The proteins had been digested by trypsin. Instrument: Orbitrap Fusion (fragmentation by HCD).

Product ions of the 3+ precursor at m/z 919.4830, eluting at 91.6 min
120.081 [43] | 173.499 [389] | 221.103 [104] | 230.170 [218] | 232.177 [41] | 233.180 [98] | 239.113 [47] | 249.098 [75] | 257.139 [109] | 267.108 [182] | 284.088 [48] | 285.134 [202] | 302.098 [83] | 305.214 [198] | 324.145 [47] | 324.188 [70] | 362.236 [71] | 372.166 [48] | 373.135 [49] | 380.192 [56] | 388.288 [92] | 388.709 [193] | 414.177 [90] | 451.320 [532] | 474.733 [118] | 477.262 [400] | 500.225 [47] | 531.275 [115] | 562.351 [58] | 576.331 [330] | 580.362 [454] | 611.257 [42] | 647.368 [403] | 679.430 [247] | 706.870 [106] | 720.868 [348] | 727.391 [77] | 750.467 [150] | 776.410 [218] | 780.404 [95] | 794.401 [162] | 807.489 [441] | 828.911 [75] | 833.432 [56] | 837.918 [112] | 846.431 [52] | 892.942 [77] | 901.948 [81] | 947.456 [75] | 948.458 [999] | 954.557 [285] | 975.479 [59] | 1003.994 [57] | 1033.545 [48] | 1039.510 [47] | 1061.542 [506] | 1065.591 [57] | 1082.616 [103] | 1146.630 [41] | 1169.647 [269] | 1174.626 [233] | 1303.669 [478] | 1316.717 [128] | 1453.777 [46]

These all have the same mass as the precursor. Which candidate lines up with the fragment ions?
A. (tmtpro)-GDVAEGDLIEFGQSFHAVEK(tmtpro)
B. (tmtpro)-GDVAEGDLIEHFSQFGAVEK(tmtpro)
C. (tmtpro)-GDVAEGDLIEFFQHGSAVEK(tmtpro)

B, i.e. (tmtpro)-GDVAEGDLIEHFSQFGAVEK(tmtpro). Per candidate, the matched b and y ions number 18 for A, 28 for B and 18 for C.

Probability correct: 0.99
Peak assignments: 451.320: y1 | 580.362: y2 | 679.430: y3 | 750.467: y4 | 807.489: y5 | 954.557: y6 | 1082.616: y7 | 1169.647: y8 | 1316.717: y9 | 1453.777: y10 | 727.391: y10^2 | 362.236: b1 | 477.262: b2 | 576.331: b3 | 647.368: b4 | 776.410: b5 | 833.432: b6 | 948.458: b7 | 1061.542: b8 | 1174.626: b9 | 1303.669: b10 | 720.868: b11^2 | 794.401: b12^2 | 837.918: b13^2 | 901.948: b14^2 | 975.479: b15^2 | 1003.994: b16^2 | 1039.510: b17^2 | 562.351: y2-H2O | 1065.591: y7-NH3 | 828.911: b13-H2O^2 | 892.942: b14-H2O^2 | 1033.545: a8 | 1146.630: a9 | 239.113: internal-EH-CO | 249.098: internal-EH-H2O | 257.139: internal-HF-CO | 267.108: internal-EH | 284.088: internal-EGD-H2O | 285.134: internal-HF | 302.098: internal-EGD | 372.166: internal-HFS | 373.135: internal-AEGD | 380.192: internal-IEH | 414.177: internal-EHF | 500.225: internal-HFSQ | 120.081: Imm-F | 305.214: whole tag